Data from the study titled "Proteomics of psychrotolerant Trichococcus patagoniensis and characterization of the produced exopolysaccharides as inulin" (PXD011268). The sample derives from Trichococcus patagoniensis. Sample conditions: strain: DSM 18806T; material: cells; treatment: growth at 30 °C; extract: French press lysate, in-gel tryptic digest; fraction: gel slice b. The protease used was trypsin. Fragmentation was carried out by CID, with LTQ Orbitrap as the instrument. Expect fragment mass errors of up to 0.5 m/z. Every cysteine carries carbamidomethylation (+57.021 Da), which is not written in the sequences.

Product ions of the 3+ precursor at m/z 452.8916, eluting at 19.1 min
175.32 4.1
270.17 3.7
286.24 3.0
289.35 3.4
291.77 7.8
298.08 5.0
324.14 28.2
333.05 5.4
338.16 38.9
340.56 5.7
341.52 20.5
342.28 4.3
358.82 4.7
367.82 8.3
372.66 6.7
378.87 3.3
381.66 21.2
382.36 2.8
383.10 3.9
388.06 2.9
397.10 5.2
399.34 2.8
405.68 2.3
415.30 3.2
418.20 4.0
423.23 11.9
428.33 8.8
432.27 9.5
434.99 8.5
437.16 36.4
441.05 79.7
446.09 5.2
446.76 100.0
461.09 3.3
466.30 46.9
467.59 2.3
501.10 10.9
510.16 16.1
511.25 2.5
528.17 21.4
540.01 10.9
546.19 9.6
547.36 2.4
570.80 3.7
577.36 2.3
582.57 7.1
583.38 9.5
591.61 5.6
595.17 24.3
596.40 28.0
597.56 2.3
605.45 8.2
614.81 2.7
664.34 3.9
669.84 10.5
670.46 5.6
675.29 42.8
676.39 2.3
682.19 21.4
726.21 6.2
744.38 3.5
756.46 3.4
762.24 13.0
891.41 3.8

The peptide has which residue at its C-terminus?
Arginine, R.

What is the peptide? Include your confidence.
LREEFSEQYR
Confidence: 0.99

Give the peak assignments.
270.17 b2; 298.08 y4²⁺; 338.16 y2 or b5²⁺; 341.52 y5²⁺; 381.66 b6²⁺; 437.16 b7-H2O²⁺; 446.09 b7²⁺; 466.30 y3; 501.10 b8-H2O²⁺; 510.16 b8²⁺ or b4-H2O; 528.17 b4; 595.17 y4; 675.29 b5; 676.39 b5 13C; 682.19 y5; 762.24 b6; 891.41 b7